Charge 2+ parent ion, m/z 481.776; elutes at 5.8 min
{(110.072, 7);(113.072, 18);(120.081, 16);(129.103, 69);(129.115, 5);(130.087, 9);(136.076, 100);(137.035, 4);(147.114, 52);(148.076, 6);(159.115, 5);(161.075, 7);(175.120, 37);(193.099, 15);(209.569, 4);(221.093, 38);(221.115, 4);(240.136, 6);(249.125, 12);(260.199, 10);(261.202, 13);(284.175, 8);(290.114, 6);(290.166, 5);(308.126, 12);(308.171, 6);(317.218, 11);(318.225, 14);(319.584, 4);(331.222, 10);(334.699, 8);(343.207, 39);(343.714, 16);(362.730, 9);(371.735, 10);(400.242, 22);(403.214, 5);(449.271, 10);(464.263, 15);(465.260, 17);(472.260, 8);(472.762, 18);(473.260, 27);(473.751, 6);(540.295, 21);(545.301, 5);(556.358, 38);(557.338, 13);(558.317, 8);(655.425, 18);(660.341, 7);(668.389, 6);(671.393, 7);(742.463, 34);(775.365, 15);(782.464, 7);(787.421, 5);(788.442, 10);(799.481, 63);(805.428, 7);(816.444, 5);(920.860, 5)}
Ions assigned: 129.103 [y1-H2O]; 129.115 [imm. R]; 130.087 [y1-NH3]; 136.076 [imm. Y]; 147.114 [y1]; 193.099 [a2]; 221.093 [b2]; 290.114 [b3-H2O]; 308.126 [b3]; 362.730 [y7-H2O 2+]; 371.735 [y7 2+]; 400.242 [y8 2+]; 473.260 [prec-NH3 2+]; 556.358 [y5]; 655.425 [y6]; 742.463 [y7]; 782.464 [y8-NH3]; 788.442 [a8]; 799.481 [y8]; 816.444 [b8]
Top hit: YGSVGRPVK
Conf.: high, 99%
Mods: none
Molecular formula: C43H71N13O12
Calculated monoisotopic mass: 961.5345 Da
Explained intensity: 55%
Bonds covered: 5 of 8
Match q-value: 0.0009
Protein match: HAMP domain protein (DEACI_2868, A0A8S0Y3L6)
Location: 344-352
Neutral mass: 961.537 Da
Order not shown by the fragments: G5-V8

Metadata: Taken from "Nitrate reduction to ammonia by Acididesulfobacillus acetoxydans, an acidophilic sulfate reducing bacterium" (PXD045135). Species: Acididesulfobacillus acetoxydans. Experimental condition: strain: DSM 29876; material: cells; medium: anoxic basal medium with glycerol and yeast extract; time: mid-exponential phase; treatment: sulfate as electron acceptor (20 mM sulfate). Digestion of the proteins employed trypsin. Fragmentation: HCD; instrument: Orbitrap Exploris 480.